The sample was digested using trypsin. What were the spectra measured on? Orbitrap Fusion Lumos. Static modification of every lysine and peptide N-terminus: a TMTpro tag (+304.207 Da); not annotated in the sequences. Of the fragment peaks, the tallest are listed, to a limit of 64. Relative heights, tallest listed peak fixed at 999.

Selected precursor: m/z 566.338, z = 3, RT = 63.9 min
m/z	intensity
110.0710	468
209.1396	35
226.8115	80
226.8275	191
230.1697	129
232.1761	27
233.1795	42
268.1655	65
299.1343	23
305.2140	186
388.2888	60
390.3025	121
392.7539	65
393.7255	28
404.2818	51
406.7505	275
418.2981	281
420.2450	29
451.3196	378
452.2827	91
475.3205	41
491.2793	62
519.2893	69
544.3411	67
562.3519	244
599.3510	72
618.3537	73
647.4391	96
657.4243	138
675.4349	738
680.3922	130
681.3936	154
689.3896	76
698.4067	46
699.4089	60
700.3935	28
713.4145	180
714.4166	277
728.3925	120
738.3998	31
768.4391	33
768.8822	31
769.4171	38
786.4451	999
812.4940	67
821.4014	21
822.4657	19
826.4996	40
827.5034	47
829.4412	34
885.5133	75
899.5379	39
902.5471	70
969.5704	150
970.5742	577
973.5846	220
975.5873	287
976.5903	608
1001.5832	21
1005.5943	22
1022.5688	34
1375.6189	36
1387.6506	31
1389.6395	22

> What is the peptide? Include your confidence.
VASLHVPAVVSSAR (confidence 99%)

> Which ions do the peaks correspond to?
y8 (786.4451), b4 (675.4349), imm H (110.0710), b5 2+ (406.7505), b3 (562.3519), intact tag (305.2140), b4-H2O (657.4243), a4 (647.4391), y7 (689.3896), y9 (885.5133), y6 (618.3537), y5 (519.2893), b5 (812.4940), b3-H2O (544.3411), internal VPA (268.1655), b1 (404.2818), b2 (475.3205), y8-NH3 (769.4171), y10 (1022.5688), y8-H2O (768.4391), y8 2+ (393.7255)

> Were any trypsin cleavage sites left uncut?
Count: 0.

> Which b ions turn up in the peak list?
b1, b2, b3, b4 and b5.

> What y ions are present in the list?
y5, y6, y7, y8, y9 and y10.